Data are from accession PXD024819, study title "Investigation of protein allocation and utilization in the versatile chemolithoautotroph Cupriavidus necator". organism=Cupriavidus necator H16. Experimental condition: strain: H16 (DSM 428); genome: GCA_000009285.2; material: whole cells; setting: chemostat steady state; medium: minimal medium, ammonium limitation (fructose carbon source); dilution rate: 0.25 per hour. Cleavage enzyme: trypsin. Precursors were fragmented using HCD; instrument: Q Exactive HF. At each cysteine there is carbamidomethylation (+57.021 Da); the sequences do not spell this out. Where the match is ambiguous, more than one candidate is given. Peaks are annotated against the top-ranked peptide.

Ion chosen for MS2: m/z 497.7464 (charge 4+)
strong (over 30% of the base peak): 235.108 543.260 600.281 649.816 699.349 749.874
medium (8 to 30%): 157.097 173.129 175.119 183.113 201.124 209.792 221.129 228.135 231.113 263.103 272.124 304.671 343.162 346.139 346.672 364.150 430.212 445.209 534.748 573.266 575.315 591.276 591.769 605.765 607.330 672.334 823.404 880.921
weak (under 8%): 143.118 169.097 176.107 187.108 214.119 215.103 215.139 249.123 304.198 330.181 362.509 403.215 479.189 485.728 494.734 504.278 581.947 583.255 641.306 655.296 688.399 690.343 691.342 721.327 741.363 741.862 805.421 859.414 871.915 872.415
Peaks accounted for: 175.119 [y1 +R]; 607.330 [y4 +ERF]; 859.414 [y6 +HD]; 430.212 [y6²⁺]; 494.734 [y7²⁺ +E]; 543.260 [y8²⁺ +P]; 362.509 [y8³⁺]; 600.281 [y9²⁺ +N]; 649.816 [y10²⁺ +V]; 699.349 [y11²⁺ +V]; 749.874 [y12²⁺ +T]; 823.404 [y13²⁺ +F]; 880.921 [y14²⁺ +D]; 228.135 [b3 +AGV]; 343.162 [b4 +D]; 591.276 [b6 +FT]; 690.343 [b7 +V]; 485.728 [y7-H2O²⁺]; 534.748 [y8-NH3²⁺]; 591.769 [y9-NH3²⁺]; 641.306 [y10-NH3²⁺]; 741.363 [y12-NH3²⁺]; 871.915 [y14-H2O²⁺]; 872.415 [y14-NH3²⁺]; 573.266 [b6-H2O]; 672.334 [b7-H2O]; 157.097 [internal GV]; 173.129 [internal TV-CO]; 183.113 [internal TV-H2O]; 187.108 [internal VD-CO]; 201.124 [internal TV]; 214.119 [internal VN]; 215.103 [internal VD]; 221.129 [internal FT-CO]; 231.113 [internal FT-H2O]; 235.108 [internal DF-CO]; 249.123 [internal FT]; 263.103 [internal DF]; 272.124 [internal GVD]; 346.139 [internal DFT-H2O]; 364.150 [internal DFT]; 479.189 [internal PEHD]; 741.862 [y12-NH3²⁺ M+1]
Leading candidate: AGVDFTVVNPEHDERFR [confident, 99%]
PTMs: none; Calculated monoisotopic mass: 1986.9548 Da; Protein: Malic enzyme (NAD-binding) (maeA, Q0K6Z3); Species: Cupriavidus necator; Order not fixed by the main ion series: A1-V3, H12-D13, E14-F16